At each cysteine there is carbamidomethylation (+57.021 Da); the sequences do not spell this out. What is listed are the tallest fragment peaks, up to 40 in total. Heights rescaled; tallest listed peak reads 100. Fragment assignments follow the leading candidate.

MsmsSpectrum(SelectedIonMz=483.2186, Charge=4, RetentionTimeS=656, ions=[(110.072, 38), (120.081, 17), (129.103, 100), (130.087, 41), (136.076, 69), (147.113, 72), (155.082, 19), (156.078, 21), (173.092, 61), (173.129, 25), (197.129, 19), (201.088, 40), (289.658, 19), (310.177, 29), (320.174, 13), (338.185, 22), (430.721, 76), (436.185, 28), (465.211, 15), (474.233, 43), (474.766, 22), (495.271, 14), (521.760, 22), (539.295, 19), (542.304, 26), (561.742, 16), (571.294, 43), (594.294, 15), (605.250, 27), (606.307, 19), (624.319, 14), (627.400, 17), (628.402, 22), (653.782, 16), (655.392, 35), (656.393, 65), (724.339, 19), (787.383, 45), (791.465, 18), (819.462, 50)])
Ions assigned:
| m/z | ion |
|---|---|
| 110.072 | Imm-H |
| 120.081 | Imm-F |
| 129.103 | y1-H2O |
| 130.087 | y1-NH3 |
| 147.113 | y1 |
| 173.129 | a2 |
| 320.174 | b3-H2O |
| 338.185 | b3 |
| 436.185 | y12+++ |
| 561.742 | y10++ |
| 594.294 | y5 |
| 605.250 | y11++ |
| 606.307 | b7-H2O |
| 624.319 | b7 |
| 653.782 | y12++ |
Best hit: SIHGAGTPSSCGSHFDANK
Reliability: 0.90
Modified residues: only the fixed ones | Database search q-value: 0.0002 | Protein match: Alpha-amylase (amy2al2, Q6DHR7) | Species: Danio rerio | Measured neutral mass: 1928.845 Da

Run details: Organism of origin: Danio rerio. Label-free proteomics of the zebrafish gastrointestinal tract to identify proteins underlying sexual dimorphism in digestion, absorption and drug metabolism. Sample conditions: material: gastrointestinal tract. The protein sample was treated with trypsin for digestion. The spectra come from Q Exactive HF, and fragmentation was by HCD.